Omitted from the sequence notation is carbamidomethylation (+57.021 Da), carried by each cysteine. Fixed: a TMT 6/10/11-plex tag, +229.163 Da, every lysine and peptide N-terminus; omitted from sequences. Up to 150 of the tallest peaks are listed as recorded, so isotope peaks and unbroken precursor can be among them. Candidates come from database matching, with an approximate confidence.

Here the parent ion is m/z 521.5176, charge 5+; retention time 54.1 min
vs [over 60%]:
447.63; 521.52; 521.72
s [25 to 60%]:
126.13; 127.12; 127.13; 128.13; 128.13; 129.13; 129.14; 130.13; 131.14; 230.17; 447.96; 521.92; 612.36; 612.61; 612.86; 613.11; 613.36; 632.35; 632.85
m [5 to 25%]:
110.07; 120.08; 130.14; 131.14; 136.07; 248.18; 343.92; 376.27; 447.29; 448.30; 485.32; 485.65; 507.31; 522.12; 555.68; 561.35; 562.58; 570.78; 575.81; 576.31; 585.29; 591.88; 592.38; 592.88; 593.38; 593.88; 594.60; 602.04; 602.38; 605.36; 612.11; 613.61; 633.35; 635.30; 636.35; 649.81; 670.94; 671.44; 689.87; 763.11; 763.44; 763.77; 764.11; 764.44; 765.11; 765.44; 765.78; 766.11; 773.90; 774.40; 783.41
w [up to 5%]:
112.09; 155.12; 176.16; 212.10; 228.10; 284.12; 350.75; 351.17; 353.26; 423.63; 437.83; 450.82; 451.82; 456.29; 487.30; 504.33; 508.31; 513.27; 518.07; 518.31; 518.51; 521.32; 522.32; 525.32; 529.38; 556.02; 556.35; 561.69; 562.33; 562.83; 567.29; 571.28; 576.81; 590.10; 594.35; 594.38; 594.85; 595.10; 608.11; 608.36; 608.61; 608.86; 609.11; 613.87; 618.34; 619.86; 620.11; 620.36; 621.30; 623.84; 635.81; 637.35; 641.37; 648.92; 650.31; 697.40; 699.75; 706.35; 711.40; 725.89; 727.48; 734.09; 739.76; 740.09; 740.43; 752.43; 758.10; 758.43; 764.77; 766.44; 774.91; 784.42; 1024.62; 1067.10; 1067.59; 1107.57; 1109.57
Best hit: LKKPADIPNRFEMK
Conf.: 99%
Mods: only the fixed ones; Formula: C108[13C]16H207N25[15N]4O28S; Calculated monoisotopic mass: 2602.5804 Da; Precursor error: -11.0 ppm; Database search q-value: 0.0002; Organism: Mus musculus; Measured neutral mass: 2602.552 Da
Ion assignments: {"521.72": "p 5+ M+1", "521.52": "p 5+", "447.63": "b6 3+", "521.92": "p 5+ M+2", "129.13": "reporter ion", "632.35": "y8 2+", "127.13": "reporter ion", "126.13": "reporter ion", "128.13": "reporter ion", "128.13": "reporter ion", "130.13": "reporter ion", "447.96": "b6 3+ M+1", "129.14": "reporter ion", "230.17": "tag ion", "131.14": "reporter ion", "127.12": "reporter ion", "632.85": "y8 2+ M+1", "131.14": "reporter ion", "522.12": "p 5+ M+3", "376.27": "y1", "130.14": "reporter ion", "120.08": "Imm-F", "670.94": "b6 2+", "507.31": "y2", "485.32": "b7 3+", "773.90": "y11 2+", "633.35": "y8 2+ M+2", "636.35": "y3", "783.41": "y4", "575.81": "y7 2+", "485.65": "b7 3+ M+1", "774.40": "y11 2+ M+1", "671.44": "b6 2+ M+1", "448.30": "b6 3+ M+2", "555.68": "b9 3+", "576.31": "y7 2+ M+1", "699.75": "b12 3+", "618.34": "y3-H2O", "774.91": "y11 2+ M+2", "508.31": "y2 M+1", "556.02": "b9 3+ M+1", "784.42": "y4 M+1", "353.26": "b3 3+", "727.48": "b7 2+", "576.81": "y7 2+ M+2", "529.38": "b3 2+", "112.09": "Imm-R-NH3", "556.35": "b9 3+ M+2", "637.35": "y3 M+1", "350.75": "b2 2+", "623.84": "y8-NH3 2+", "284.12": "int PAD", "567.29": "y7-NH3 2+", "641.37": "int KPAD"}

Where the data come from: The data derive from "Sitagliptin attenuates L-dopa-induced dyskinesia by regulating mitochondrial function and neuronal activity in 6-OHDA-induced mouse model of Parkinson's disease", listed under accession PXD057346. Taxonomy: Mus musculus. Conditions of this sample: run type: fraction series; material: striatum; mixed conditions: vehicle + L-dopa and sitagliptin + L-dopa; fraction: fraction 09. Protein cleavage by trypsin. Instrument and fragmentation method: Orbitrap Exploris 240, HCD.